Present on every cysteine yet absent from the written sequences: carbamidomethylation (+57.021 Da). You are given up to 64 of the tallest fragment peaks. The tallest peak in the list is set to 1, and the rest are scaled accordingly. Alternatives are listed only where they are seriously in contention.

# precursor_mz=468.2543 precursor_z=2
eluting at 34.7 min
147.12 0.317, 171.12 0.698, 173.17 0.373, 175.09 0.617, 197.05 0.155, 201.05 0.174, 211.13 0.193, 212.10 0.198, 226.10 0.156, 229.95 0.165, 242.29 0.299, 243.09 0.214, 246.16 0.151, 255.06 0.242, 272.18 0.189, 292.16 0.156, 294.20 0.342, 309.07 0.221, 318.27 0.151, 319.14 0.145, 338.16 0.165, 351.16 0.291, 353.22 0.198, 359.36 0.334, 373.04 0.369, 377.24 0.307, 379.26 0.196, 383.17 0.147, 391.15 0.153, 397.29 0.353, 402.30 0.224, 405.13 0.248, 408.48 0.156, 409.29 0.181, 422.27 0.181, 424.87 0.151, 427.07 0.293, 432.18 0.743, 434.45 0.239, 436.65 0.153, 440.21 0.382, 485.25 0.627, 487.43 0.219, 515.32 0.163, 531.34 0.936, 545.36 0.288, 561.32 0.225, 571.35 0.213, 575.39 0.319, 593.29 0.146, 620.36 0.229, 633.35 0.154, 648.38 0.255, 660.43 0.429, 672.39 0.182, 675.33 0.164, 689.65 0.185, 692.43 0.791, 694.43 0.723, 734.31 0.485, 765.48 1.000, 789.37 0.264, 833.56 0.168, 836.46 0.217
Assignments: 175.09 y(1)+; 432.18 y(3)+; 531.34 y(4)+; 694.43 y(5)+; 765.48 y(6)+; 836.46 y(7)+; 171.12 b(2)+; 242.29 b(3)+; 633.35 b(6)+
Assignment: VAAYVEQR, 0.99
Chemical formula: C41H66N12O13
Theoretical neutral mass: 934.4872 Da
Observed mass: 934.494 Da
Order not shown by the fragments: none

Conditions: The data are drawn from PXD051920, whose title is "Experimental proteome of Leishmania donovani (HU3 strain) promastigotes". The sample material stems from Leishmania donovani. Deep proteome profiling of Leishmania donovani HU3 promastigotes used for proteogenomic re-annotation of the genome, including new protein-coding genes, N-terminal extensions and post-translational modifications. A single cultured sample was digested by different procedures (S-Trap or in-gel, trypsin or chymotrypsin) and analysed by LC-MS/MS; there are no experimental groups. Sample details: strain: HU3; material: promastigote cells; time: mid-logarithmic growth phase; medium: RPMI with 10% fetal bovine serum and hemin. The enzyme used for digestion was trypsin. Analysis was carried out on LTQ Orbitrap Velos. Fragment masses are of low resolution, good to about 0.5 m/z.